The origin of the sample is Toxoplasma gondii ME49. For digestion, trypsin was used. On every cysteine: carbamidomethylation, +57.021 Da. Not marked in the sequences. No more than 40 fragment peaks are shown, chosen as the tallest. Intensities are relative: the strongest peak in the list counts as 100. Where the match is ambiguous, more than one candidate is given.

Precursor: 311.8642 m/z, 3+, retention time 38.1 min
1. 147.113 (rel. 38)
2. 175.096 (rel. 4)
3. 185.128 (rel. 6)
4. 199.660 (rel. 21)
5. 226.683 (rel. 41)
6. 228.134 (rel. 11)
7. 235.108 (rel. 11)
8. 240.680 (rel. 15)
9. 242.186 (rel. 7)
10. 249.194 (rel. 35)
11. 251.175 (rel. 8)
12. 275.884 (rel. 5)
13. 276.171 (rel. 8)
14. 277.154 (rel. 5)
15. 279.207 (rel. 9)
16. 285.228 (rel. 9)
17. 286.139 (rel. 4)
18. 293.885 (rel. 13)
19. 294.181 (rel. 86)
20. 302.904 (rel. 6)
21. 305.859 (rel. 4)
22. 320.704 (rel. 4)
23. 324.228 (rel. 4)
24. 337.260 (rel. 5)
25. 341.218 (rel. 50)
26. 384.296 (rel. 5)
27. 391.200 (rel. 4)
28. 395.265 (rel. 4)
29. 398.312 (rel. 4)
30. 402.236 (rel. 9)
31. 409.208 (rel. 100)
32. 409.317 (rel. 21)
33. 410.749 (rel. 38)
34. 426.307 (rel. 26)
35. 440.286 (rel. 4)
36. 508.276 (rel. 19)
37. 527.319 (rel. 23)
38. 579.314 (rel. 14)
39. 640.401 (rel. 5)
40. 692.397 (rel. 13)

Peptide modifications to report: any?
No modification to report.

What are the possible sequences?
{"LKLAVDFK": 0.99}

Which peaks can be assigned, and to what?
mz,ion
147.113,y1+
294.181,y2+
409.208,y3+
508.276,y4+
579.314,y5+
692.397,y6+
410.749,y7++
242.186,b2+
426.307,b4+
640.401,b6+
320.704,b6++
276.171,y2-H2O+
277.154,y2-NH3+
391.200,y3-H2O+
402.236,y7-NH3++
337.260,b3-H2O+
398.312,a4+
305.859,precursor-H2O+++
185.128,internal LA
286.139,internal AVD

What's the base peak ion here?
m/z 409.208: y3+, the last 3 residues (DFK), charge 1+.